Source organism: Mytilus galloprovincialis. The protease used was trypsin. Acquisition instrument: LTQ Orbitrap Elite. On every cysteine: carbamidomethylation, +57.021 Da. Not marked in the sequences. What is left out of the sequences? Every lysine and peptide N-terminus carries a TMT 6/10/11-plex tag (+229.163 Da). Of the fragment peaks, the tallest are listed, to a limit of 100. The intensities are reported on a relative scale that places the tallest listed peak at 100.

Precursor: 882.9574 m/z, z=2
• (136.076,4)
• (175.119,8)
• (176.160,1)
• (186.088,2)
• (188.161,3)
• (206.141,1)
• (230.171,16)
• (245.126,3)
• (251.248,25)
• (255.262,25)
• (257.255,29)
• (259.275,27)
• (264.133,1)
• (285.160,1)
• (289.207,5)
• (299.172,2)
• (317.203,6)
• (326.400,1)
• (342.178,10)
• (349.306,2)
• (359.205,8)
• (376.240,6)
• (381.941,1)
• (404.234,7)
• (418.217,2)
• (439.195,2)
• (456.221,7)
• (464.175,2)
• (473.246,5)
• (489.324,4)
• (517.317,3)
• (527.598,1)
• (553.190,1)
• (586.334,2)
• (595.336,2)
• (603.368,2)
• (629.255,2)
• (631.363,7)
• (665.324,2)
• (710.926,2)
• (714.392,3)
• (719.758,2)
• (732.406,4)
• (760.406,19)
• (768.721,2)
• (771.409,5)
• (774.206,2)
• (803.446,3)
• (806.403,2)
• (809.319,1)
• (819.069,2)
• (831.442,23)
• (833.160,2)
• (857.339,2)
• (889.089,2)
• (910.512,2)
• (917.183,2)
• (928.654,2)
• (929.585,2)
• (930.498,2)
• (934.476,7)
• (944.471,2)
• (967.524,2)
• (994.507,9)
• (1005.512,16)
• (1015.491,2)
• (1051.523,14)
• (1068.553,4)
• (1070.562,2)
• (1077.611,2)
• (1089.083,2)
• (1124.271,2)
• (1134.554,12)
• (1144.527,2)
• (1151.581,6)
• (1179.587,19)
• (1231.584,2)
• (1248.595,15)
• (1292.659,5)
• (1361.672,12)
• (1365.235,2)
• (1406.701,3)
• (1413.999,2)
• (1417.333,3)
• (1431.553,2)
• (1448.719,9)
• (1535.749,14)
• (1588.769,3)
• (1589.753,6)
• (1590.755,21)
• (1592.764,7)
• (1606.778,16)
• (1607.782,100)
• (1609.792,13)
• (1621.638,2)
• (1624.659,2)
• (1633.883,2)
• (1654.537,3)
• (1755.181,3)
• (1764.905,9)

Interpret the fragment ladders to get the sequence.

Neutral mass 1763.900 Da (precursor m/z 882.9574, 2+).

y series, read from the C-terminus, starting from water plus a proton (19.018):
y1 175.119: +156.101 = R
y3 359.205: +184.086 = possibly P + S
y4 473.246: +114.041 = N
y5 586.334: +113.088 = L/I
y6 714.392: +128.058 = Q
y7 771.409: +57.017 = G
y8 934.476: +163.067 = Y
y9 1005.512: +71.036 = A
y10 1134.554: +129.042 = E
y11 1248.595: +114.041 = N
y12 1361.672: +113.077 = L/I
y13 1448.719: +87.047 = S
Step from the final y ion to the whole peptide (MH+): 316.19 = S with the terminal +229.16

The b ladder begins at 1.007 (a proton) and is read from the N-terminus:
b1 317.203: +316.196 = S with the terminal +229.16
b2 404.234: +87.031 = S
b3 517.317: +113.083 = L/I
b4 631.363: +114.046 = N
b5 760.406: +129.043 = E
b6 831.442: +71.036 = A
b7 994.507: +163.065 = Y
b8 1051.523: +57.016 = G
b9 1179.587: +128.064 = Q
b10 1292.659: +113.072 = L/I
b11 1406.701: +114.042 = N
Last b ion to whole peptide (MH+, less water): 340.20 = residues left unassigned

So far the sequence reads SSLNEAYGQLN[184.086 Da]R, with masses in place of the unread parts. Each L may be isoleucine.

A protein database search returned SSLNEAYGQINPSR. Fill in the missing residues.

184.086 Da is PS, whose residues add up to 184.085.
Whole peptide: calculated 1763.901 Da, measured 1763.900.

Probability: 99%
Peak identities: 136.076 = Y immonium, 175.119 = y1, 230.171 = cleaved tag, 245.126 = y2-NH3, 289.207 = a1, 299.172 = int. GQI, 317.203 = b1, 342.178 = y3-NH3, 359.205 = y3, 376.240 = a2, 404.234 = b2, 456.221 = y4-NH3, 473.246 = y4, 489.324 = a3, 517.317 = b3, 586.334 = y5, 603.368 = a4, 631.363 = b4, 714.392 = y6, 732.406 = a5, 760.406 = b5, 771.409 = y7, 803.446 = a6, 831.442 = b6, 934.476 = y8, 994.507 = b7, 1005.512 = y9, 1051.523 = b8, 1134.554 = y10, 1179.587 = b9, 1231.584 = y11-NH3, 1248.595 = y11, 1292.659 = b10, 1361.672 = y12, 1406.701 = b11, 1448.719 = y13, 1764.905 = precursor